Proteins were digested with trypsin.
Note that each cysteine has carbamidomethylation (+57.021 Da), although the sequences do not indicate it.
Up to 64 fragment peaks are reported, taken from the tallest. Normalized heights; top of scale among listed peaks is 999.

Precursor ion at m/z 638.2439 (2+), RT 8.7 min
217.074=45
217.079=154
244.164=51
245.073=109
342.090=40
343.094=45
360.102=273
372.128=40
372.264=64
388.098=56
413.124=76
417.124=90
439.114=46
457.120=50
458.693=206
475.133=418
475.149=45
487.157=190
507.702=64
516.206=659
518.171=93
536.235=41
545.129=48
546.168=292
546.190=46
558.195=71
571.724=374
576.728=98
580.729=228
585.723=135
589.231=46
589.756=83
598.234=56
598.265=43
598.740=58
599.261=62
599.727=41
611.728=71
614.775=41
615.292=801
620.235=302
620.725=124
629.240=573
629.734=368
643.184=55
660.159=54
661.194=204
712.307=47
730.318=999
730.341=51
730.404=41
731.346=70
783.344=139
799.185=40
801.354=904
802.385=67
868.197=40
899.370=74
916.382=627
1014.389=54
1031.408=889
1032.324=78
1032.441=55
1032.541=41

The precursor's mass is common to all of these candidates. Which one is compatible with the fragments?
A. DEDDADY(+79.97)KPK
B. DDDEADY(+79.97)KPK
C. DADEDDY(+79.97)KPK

Option: A; peptide: DEDDADY(+79.97)KPK. b and y ions matched: 16 for A, 10 for B and 8 for C.

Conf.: firm, 99%
Peak annotations:
244.16  y2+
372.26  y3+
615.29  y4+
730.32  y5+
801.35  y6+
916.38  y7+
458.69  y7++
1031.41  y8+
516.21  y8++
580.73  y9++
245.07  b2+
360.10  b3+
475.13  b4+
546.17  b5+
661.19  b6+
1032.32  b8+
598.27  y4-NH3+
712.31  y5-H2O+
783.34  y6-H2O+
899.37  y7-NH3+
1014.39  y8-NH3+
507.70  y8-NH3++
571.72  y9-H2O++
342.09  b3-H2O+
457.12  b4-H2O+
643.18  b6-H2O+
217.08  a2+
518.17  a5+
629.24  precursor-H2O++
629.73  precursor-NH3++
417.12  int(DDAD)
487.16  int(DY(+79.97)K)
545.13  int(DADY(+79.97))
558.20  int(ADY(+79.97)K)